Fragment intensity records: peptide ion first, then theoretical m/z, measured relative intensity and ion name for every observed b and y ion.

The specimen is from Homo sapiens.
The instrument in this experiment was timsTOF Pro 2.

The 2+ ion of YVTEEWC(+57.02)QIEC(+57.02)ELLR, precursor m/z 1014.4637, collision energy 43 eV
364.187; 375 b3
622.272; 312 b5
690.360; 937 y5
819.403; 312 y6
932.487; 999 y7
1535.698; 312 y11
1627.640; 312 b12

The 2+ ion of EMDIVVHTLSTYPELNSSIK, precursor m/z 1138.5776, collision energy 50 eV
260.197; 999 y2
489.201; 274 b4
588.270; 666 b5
661.388; 490 y6
687.338; 509 b6
824.397; 685 b7
887.483; 901 y8
1151.594; 470 y10
1238.626; 196 y11
1351.710; 215 y12
1389.672; 196 b12
1589.817; 392 y14

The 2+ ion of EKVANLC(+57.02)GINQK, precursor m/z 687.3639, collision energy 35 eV
357.213; 762 b3
428.250; 203 b4
542.293; 390 b5
559.320; 186 y5
719.350; 999 y6
946.477; 169 y8
1017.515; 779 y9

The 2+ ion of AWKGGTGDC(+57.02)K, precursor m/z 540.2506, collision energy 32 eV
258.124; 999 b2
307.143; 724 y2
479.192; 512 y4
500.262; 612 b5
637.261; 287 y6
694.282; 475 y7
822.377; 125 y8

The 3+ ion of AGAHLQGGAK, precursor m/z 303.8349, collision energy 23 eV
332.193; 703 y4
450.246; 728 b5
460.251; 345 y5
573.336; 999 y6
710.394; 555 y7